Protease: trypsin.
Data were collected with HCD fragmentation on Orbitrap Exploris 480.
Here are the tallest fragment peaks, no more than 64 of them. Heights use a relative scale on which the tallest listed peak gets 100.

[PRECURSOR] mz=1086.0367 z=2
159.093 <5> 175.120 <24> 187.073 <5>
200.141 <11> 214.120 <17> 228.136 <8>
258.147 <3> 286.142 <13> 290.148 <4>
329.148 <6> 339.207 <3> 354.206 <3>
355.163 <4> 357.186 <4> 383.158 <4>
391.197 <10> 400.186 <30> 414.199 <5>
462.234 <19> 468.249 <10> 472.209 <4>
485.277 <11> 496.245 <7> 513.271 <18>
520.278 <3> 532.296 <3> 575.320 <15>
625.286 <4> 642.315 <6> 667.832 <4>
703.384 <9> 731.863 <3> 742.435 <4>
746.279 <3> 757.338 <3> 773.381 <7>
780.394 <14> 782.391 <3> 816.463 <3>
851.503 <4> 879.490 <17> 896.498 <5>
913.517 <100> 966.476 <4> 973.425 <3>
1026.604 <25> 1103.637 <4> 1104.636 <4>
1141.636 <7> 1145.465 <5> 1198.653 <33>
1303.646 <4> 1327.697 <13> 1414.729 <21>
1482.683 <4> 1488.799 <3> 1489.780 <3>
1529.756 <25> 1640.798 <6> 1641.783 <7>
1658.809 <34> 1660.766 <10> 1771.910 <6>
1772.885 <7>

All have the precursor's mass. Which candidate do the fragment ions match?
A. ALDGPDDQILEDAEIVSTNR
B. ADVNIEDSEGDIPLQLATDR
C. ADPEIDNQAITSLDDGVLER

ADVNIEDSEGDIPLQLATDR, option B.

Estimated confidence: high
Peak labels:
- y8, 913.517
- y15, 1658.809
- y11, 1198.653
- b4, 400.186
- y9, 1026.604
- y14, 1529.756
- y1, 175.120
- y13, 1414.729
- y4, 462.234
- b5, 513.271
- int. VN, 214.120
- y5, 575.320
- y12, 1327.697
- b3, 286.142
- int. NI-CO, 200.141
- a5, 485.277
- y3, 391.197
- y6, 703.384
- int. NI, 228.136
- y15-NH3, 1641.783
- b5-NH3, 496.245
- y10, 1141.636
- y15-H2O, 1640.798
- b6, 642.315
- int. DVN, 329.148
- b2, 187.073
- b11, 1145.465
- y8-NH3, 896.498
- b6-NH3, 625.286
- b4-NH3, 383.158
- y2, 290.148
- int. NIED, 472.209
- y7, 816.463
- b7, 757.338
- a3, 258.147
- b9, 973.425
- int. PLQ, 339.207